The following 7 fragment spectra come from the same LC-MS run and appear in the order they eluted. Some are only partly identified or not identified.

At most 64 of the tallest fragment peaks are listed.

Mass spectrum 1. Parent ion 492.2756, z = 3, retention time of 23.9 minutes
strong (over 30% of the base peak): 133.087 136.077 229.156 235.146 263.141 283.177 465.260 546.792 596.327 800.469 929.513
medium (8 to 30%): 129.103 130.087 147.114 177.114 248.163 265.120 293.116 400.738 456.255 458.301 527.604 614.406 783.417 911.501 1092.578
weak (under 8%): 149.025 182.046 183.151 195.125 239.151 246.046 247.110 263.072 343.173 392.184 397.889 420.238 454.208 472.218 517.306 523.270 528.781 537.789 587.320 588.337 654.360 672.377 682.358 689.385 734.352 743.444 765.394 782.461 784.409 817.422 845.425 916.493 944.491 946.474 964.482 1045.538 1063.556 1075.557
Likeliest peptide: [+42.0106]-IKVYEGERPLTK
Confidence: 0.90
Alternatives: none close
Modifications: acetylation on the N-terminus
Theoretical neutral mass: 1473.8191 Da
Intensity explained: 72%
Backbone bonds with an ion: 9 of 11
Protein match: Endoplasmic reticulum chaperone BiP (HSPA5, P11021)
Identified fragments: y1-H2O 129.103, y1-NH3 130.087, Imm-Y 136.077, y1 147.114, VY-CO internal 235.146, y2 248.163, VY internal 263.141, YE-CO internal 265.120, YE internal 293.116, GER internal 343.173, VYE internal 392.184, y10^3+ 397.889, y7^2+ 400.738, y8-H2O^2+ 456.255, y4 458.301, y8^2+ 465.260, EGER internal 472.218, y9-H2O^2+ 537.789, y9^2+ 546.792, y10-H2O^2+ 587.320, y10^2+ 596.327, y5 614.406, y6 743.444, y7-H2O 782.461, y7 800.469, y8-H2O 911.501, y8 929.513, y9-NH3 1075.557, y9 1092.578

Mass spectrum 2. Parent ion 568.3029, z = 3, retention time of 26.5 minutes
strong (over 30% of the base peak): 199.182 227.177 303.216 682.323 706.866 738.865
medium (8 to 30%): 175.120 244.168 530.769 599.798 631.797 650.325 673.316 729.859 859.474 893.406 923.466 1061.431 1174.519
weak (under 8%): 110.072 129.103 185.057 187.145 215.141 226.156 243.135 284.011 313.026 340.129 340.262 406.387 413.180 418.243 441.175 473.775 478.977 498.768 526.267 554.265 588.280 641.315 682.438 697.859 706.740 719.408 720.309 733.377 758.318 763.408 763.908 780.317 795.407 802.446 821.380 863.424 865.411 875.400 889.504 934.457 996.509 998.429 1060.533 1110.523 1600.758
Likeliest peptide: LIITSDHGM[+15.9949]TTVDKR
Confidence: 0.99
Alternatives: none close
Modifications: oxidation on M9
Theoretical neutral mass: 1701.8720 Da
Intensity explained: 82%
Backbone bonds with an ion: 11 of 14
Protein match: Ectonucleotide pyrophosphatase/phosphodiesterase family member 7 (ENPP7, Q6UWV6)
Identified fragments: Imm-H 110.072, y1 175.120, IT-CO internal 187.145, a2 199.182, IT internal 215.141, b2 227.177, y2 303.216, SDH internal 340.129, b3 340.262, y3 418.243, TSDH internal 441.175, y9-CH4SO^2+ 498.768, y9^2+ 530.769, y10^2+ 588.280, y11-CH4SO^2+ 599.798, y11^2+ 631.797, y12-CH4SO^2+ 650.325, y12-H2O^2+ 673.316, y12^2+ 682.323, y13-CH4SO^2+ 706.866, y6 719.408, y13-H2O^2+ 729.859, y13^2+ 738.865, y14-CH4SO^2+ 763.408, y14-CH4SO^2+ M+1 763.908, y14^2+ 795.407, y7-CH4SO 802.446, y8-CH4SO 859.474, y8 923.466, y9 1060.533

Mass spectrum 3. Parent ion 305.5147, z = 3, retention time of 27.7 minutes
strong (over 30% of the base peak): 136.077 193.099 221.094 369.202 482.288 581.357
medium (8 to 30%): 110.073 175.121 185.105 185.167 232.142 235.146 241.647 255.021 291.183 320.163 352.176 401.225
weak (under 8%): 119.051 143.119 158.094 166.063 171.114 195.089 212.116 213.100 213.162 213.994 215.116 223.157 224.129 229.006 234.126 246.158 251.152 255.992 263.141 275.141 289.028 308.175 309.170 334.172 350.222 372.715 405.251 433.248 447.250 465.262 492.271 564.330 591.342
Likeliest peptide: LGYVIHGR
Confidence: 0.99
Alternatives: none close
Modifications: none
Theoretical neutral mass: 913.5134 Da
Intensity explained: 94%
Backbone bonds with an ion: 7 of 7
Protein match: Ectonucleotide pyrophosphatase/phosphodiesterase family member 7 (ENPP7, Q6UWV6)
Identified fragments: Imm-H 110.073, Imm-Y 136.077, a2 143.119, y1-NH3 158.094, b2 171.114, y1 175.121, y3^2+ 185.105, VI-CO internal 185.167, GY-CO internal 193.099, HG internal 195.089, VI internal 213.162, y2-NH3 215.116, GY internal 221.094, IH-CO internal 223.157, y2 232.142, YV-CO internal 235.146, y4^2+ 241.647, IH internal 251.152, YV internal 263.141, y5^2+ 291.183, IHG internal 308.175, GYV internal 320.163, VIH internal 350.222, y3-NH3 352.176, y3 369.202, y6^2+ 372.715, y7^2+ 401.225, a4 405.251, b4 433.248, y4-NH3 465.262, y4 482.288, y5-NH3 564.330, y5 581.357

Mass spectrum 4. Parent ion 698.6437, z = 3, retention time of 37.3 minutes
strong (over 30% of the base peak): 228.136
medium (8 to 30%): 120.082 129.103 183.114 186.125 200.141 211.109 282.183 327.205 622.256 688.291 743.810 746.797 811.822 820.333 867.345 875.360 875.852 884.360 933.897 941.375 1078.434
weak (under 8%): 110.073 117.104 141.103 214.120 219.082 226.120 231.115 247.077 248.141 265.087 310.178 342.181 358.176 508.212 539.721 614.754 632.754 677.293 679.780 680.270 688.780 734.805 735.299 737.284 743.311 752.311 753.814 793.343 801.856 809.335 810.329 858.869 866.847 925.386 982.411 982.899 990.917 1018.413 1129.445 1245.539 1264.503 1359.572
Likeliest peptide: INVQFNNGEHGFDNKDMD
Confidence: 0.99
Alternatives: none close
Modifications: none
Theoretical neutral mass: 2092.8909 Da
Intensity explained: 68%
Backbone bonds with an ion: 13 of 17
Protein match: Ectonucleotide pyrophosphatase/phosphodiesterase family member 7 (ENPP7, Q6UWV6)
Identified fragments: Imm-H 110.073, Imm-F 120.082, NV-CO internal 186.125, a2 200.141, b2-NH3 211.109, NV internal 214.120, b2 228.136, y2-H2O 247.077, y2 265.087, b3-NH3 310.178, b3 327.205, NVQ internal 342.181, DNK internal 358.176, y4 508.212, y9^2+ 539.721, y5 622.256, y11^2+ 632.754, y6 737.284, y13^2+ 746.797, y14-NH3^2+ 811.822, y14^2+ 820.333, y15-H2O^2+ 875.360, y15-NH3^2+ 875.852, y7 884.360, y16-NH3^2+ 925.386, y16^2+ 933.897, y8 941.375, y17-NH3^2+ 982.411, y17^2+ 990.917, y9 1078.434, y11 1264.503

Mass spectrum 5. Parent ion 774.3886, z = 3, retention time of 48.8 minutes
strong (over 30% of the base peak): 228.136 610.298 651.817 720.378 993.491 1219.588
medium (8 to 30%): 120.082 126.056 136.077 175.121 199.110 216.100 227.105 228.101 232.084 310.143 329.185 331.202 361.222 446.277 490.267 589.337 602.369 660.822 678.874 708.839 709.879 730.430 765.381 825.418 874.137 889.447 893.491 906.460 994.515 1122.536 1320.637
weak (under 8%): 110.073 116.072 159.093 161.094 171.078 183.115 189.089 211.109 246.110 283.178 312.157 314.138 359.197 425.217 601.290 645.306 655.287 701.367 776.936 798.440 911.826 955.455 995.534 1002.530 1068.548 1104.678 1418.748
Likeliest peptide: SPLFTLN[+0.9840]LNTPESWMVESVR
Confidence: 0.40
Alternatives: SPLFTLNLN[+0.9840]TPESWMVESVR, probability 0.40; SPLFTLNLNTPESWMVESVR picked at isotope +1, probability 0.05
Protein match: UDP-glucose:glycoprotein glucosyltransferase 1 (UGGT1, Q9NYU2)
Identified fragments for the leading candidate: Imm-F 120.082, Imm-W 159.093, y1 175.121, TP internal 199.110, NT internal 216.100, PE internal 227.105, LN internal 228.136, PES internal 314.138, LNT internal 329.185, y3 361.222, y4 490.267, y5 589.337, y10-H2O^2+ 601.290, y10^2+ 610.298, y11-H2O^2+ 651.817, y11^2+ 660.822, y12-H2O^2+ 708.839, y6 720.378, y13-H2O^2+ 765.381, y7 906.460, y8 993.491, y9 1122.536, y10 1219.588, y11 1320.637

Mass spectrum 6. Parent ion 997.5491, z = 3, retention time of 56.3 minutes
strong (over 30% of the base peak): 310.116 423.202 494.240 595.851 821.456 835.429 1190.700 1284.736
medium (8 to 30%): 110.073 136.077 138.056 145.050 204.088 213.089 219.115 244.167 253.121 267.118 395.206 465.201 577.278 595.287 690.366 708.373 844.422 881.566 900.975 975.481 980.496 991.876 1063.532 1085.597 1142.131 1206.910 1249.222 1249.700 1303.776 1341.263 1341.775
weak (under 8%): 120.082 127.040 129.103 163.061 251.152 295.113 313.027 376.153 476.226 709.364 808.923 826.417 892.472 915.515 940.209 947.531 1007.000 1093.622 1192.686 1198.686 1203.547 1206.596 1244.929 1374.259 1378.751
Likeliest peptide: DGHLATLLPMLHTESALPPDGRPTLLPK
Confidence: 0.90
Alternatives: none close
Modifications: none
Theoretical neutral mass: 2989.6059 Da
Intensity explained: 71%
Backbone bonds with an ion: 11 of 27
Protein match: Ectonucleotide pyrophosphatase/phosphodiesterase family member 7 (ENPP7, Q6UWV6)
Identified fragments: Imm-H 110.073, y1-H2O 129.103, PD internal 213.089, y2 244.167, HL internal 251.152, b3 310.116, a4 395.206, b4 423.202, b5-H2O 476.226, b5 494.240, b6-H2O 577.278, b6 595.287, y11^2+ 595.851, b7-H2O 690.366, b7 708.373, b15^2+ 808.923, b8 821.456, b16-H2O^2+ 835.429, b16^2+ 844.422, y8 881.566, b17^2+ 900.975, prec-NH3^3+ 991.876, y20^2+ 1085.597, y21^2+ 1142.131, y11 1190.700, y22^2+ 1198.686, y23^2+ 1249.222, y24^2+ 1284.736, y12 1303.776, y25^2+ 1341.263, y25^2+ M+1 1341.775, b26^2+ 1374.259

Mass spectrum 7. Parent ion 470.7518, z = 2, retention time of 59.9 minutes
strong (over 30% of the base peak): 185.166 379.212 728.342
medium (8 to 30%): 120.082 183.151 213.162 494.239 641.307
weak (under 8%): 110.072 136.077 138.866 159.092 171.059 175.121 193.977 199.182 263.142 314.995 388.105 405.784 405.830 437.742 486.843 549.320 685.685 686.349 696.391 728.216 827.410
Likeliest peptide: LVSFDGFR
Confidence: 0.99
Alternatives: none close
Modifications: none
Theoretical neutral mass: 939.4814 Da
Intensity explained: 77%
Backbone bonds with an ion: 6 of 7
Identified fragments: Imm-F 120.082, y1 175.121, a2 185.166, b2 213.162, y3 379.212, y4 494.239, y5 641.307, y6 728.342, y7 827.410

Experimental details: Origin (species): Homo sapiens. MS/MS fragmentation: HCD.